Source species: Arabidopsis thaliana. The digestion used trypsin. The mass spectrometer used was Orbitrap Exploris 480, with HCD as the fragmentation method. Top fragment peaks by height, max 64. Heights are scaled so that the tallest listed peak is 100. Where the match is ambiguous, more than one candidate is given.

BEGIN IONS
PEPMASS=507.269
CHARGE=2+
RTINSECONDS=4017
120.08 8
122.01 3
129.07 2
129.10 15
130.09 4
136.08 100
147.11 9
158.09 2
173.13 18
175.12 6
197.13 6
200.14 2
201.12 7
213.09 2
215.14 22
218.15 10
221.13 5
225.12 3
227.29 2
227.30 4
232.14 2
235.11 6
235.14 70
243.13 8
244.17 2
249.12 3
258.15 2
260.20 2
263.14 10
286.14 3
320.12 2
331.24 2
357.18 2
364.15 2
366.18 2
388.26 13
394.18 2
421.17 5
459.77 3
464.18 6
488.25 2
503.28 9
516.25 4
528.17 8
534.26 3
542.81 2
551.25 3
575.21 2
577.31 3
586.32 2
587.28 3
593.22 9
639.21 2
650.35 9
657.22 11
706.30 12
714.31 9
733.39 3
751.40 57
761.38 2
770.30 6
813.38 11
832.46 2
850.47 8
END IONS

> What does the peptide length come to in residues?
Length: 9 residues.

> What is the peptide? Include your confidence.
{"YVTFDGLAK": "very high"}

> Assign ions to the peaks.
{"imm(F)": 120.08, "y1-H2O": 129.10, "y1-NH3": 130.09, "imm(Y)": 136.08, "y1": 147.11, "y2-H2O": 200.14, "y2-NH3": 201.12, "y2": 218.15, "internal TF-CO": 221.13, "a2": 235.14, "internal TF": 249.12, "b2": 263.14, "internal DGL": 286.14, "internal FDG": 320.12, "y3": 331.24, "internal DGLA": 357.18, "internal TFD": 364.15, "y4": 388.26, "internal TFDG": 421.17, "y5": 503.28, "y6": 650.35, "y7-H2O": 733.39, "y7": 751.40, "y8-H2O": 832.46, "y8": 850.47}

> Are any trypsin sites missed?
No, none.

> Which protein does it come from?
Chloroplast stem-loop binding protein of 41 kDa b, chloroplastic (CSP41B, Q9SA52), residues 278 to 286 (other genes whose proteins hold it: 1).